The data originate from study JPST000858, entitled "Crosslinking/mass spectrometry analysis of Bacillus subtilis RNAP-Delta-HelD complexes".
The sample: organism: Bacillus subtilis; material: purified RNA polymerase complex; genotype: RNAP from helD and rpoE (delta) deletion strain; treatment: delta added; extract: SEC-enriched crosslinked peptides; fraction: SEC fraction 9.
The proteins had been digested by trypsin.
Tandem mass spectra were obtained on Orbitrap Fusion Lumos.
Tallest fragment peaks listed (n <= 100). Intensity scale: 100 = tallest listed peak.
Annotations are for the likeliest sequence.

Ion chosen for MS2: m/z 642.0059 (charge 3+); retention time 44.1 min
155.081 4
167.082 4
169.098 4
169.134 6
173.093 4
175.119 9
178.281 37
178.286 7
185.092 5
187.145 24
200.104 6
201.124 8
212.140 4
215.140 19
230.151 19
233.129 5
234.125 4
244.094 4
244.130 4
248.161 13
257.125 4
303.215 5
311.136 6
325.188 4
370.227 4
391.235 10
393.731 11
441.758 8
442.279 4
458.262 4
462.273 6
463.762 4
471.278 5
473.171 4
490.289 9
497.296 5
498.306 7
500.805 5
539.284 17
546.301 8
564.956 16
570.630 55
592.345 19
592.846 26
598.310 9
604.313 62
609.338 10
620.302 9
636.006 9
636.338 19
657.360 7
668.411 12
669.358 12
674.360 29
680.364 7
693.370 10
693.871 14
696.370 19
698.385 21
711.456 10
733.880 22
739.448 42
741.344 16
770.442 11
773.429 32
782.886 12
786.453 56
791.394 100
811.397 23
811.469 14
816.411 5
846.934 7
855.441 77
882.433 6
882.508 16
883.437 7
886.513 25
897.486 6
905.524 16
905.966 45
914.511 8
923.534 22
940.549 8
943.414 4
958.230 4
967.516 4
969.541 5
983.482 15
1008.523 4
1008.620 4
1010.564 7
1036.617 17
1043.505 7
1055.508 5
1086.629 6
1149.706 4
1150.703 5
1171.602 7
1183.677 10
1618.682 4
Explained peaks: y_2 248.16 | y_4 539.28 | y_6 741.34 | y_8 967.52 | y_11²⁺ 669.36 | y_12²⁺ 733.88 | y_13²⁺ 791.39 | y_14²⁺ 855.44 | y_14³⁺ 570.63 | y_15²⁺ 905.97 | y_15³⁺ 604.31 | b_2 215.14 | b_4 458.26 | b_10 1183.68 | b_10²⁺ 592.35 | b_12²⁺ 693.37 | y_2-H2O 230.15 | y_13-NH3²⁺ 782.89 | y_14-NH3²⁺ 846.93 | a_2 187.15 | parent-H2O³⁺ 636.01 | parent-NH3³⁺ 636.34 | internal-DRLI 498.31 | b_10²⁺ isotope 592.85 | b_12²⁺ isotope 693.87
Interpretation: LTKDEVDRLISDYQTK, 99%
Mods: none
Molecular formula: C83H138N22O30
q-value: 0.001
Observed mass: 1922.996 Da
Order taken from the database: V6-R8, S11-D12, Y13-Q14, T15-K16